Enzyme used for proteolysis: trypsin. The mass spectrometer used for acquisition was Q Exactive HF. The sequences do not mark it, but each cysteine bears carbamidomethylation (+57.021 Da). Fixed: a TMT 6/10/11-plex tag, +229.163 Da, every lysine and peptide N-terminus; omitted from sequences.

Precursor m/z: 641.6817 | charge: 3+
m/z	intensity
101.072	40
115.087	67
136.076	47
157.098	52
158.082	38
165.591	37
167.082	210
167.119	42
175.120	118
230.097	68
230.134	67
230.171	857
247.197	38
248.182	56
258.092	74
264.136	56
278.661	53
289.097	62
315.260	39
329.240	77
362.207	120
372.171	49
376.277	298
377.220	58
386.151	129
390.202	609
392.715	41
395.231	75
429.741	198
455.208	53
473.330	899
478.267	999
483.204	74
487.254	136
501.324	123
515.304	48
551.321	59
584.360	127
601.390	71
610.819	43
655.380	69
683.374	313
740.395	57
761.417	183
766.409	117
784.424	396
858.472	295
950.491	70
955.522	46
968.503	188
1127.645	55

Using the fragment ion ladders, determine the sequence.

From precursor m/z 641.6817 and charge 3+, the neutral mass comes to 1922.023 Da.

With water plus a proton (19.018) as the starting point, the y ladder from the C-terminus reads:
y1 376.277: +357.259 = K(+229.16)
y2 473.330: +97.053 = P
y3 601.390: +128.060 = Q
y4 761.417: +160.027 = C(+57.02)
y5 858.472: +97.055 = P
y6 955.522: +97.050 = P
Step from the last y ion to MH+: 967.51 = a gap, left open

b ions: N-terminus first, starting mass one proton (1.007):
b1 390.202: +389.195 = C(+57.02) with the terminal +229.16
b2 487.254: +97.052 = P
b4 683.374: +196.120 = possibly P + V (order not shown)
b5 784.424: +101.050 = T
b7 968.503: +184.079 = possibly P + S (order not shown)

Sequence with mass gaps: CP<196.120>T<184.079>PPCQPK.

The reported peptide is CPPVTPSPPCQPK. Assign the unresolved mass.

196.120 = PV (calculated 196.121)
184.079 = PS (calculated 184.085)
Calculated mass 1922.016 Da; observed 1922.023 Da.

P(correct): 99%
Annotated peaks: imm Q 101.07; internal-PC-28 230.10; cleaved tag 230.17; internal-PC 258.09; internal-CQ 289.10; a1 362.21; y1 376.28; internal-PCQ 386.15; b1 390.20; internal-PPVT 395.23; y5(2+) 429.74; y2 473.33; y6(2+) 478.27; internal-PPCQ 483.20; b2 487.25; y3-17 584.36; y3 601.39; a4 655.38; b4 683.37; y4 761.42; b5-18 766.41; b5 784.42; y5 858.47; b7-18 950.49; y6 955.52; b7 968.50